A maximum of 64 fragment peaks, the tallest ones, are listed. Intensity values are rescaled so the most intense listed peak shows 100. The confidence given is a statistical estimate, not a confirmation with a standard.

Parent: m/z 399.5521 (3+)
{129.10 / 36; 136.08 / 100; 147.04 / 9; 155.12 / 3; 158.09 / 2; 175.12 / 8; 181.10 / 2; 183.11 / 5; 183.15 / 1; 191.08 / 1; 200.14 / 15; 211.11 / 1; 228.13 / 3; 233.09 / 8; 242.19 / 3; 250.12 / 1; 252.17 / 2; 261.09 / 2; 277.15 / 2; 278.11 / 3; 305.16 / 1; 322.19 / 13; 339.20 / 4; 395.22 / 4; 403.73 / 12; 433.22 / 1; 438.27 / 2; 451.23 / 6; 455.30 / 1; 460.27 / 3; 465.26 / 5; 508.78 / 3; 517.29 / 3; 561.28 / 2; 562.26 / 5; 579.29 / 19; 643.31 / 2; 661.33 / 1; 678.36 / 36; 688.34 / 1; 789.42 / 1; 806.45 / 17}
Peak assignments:
y(1): 175.12
y(2): 322.19
y(3): 451.23
y(4): 579.29
y(5): 678.36
y(6): 806.45
y(6) 2+: 403.73
y(7) 2+: 460.27
y(8) 2+: 517.29
b(2): 278.11
y(1)-NH3: 158.09
y(2)-NH3: 305.16
y(3)-H2O: 433.22
y(4)-H2O: 561.28
y(4)-NH3: 562.26
y(5)-NH3: 661.33
y(6)-NH3: 789.42
y(6)-NH3 2+: 395.22
y(8)-NH3 2+: 508.78
b(2)-NH3: 261.09
a(2): 250.12
int(NL-CO): 200.14
int(NL): 228.13
int(LK): 242.19
int(NLKV): 455.30
immonium Y: 136.08
Peptide candidates:
1. YNLKVQEFR, 0.99
Mods: none
Calculated monoisotopic mass: 1195.6350 Da
Precursor mass error: -0.4 ppm
Share of listed intensity explained: 76%
Bond coverage: 8 of 8
Precursor neutral mass: 1195.634 Da
Termini: one end was not made by the enzyme

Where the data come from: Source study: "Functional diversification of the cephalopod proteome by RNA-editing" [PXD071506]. Species listed for the study: Homo sapiens and Doryteuthis pealeii. Proteins were subjected to digestion with trypsin. For these measurements the instrument was Orbitrap Exploris 480 and fragmentation was done by HCD.